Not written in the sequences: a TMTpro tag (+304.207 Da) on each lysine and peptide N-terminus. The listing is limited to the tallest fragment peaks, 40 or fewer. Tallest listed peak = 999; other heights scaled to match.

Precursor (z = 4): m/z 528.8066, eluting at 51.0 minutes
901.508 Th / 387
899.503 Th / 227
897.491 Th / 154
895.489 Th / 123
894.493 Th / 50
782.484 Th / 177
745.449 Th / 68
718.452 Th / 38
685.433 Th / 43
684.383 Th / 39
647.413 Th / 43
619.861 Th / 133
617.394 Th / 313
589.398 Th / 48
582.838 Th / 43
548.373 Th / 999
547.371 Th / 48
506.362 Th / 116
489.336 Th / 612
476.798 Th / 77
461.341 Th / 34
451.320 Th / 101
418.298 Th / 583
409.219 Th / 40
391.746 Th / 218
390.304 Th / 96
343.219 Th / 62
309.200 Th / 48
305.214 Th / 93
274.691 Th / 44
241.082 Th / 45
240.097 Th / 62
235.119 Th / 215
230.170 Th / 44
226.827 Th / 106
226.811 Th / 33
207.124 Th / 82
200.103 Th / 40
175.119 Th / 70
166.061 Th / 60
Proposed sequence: LAQQEGQTGLPHPK
Reliability: 99%
Elemental formula: C81[13C]14H156N22[15N]4O27; Calculated monoisotopic mass: 2111.1984 Da; Precursor mass error: -0.5 ppm; Neutral mass: 2111.197 Da; Order not shown by the fragments: G6-T8, G9-L10
Fragment matches: {"451.320": "y1", "548.373": "y2", "274.691": "y2^2+", "685.433": "y3", "343.219": "y3^2+", "782.484": "y4", "391.746": "y4^2+", "476.798": "y6^2+", "619.861": "y9^2+", "684.383": "y10^2+", "418.298": "b1", "489.336": "b2", "617.394": "b3", "745.449": "b4", "582.838": "y8-NH3^2+", "390.304": "a1", "461.341": "a2", "589.398": "a3", "200.103": "int. AQ", "207.124": "int. PH-CO", "235.119": "int. PH", "305.214": "intact tag"}

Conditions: Proteins were digested with trypsin. Acquisition was done on Orbitrap Fusion Lumos.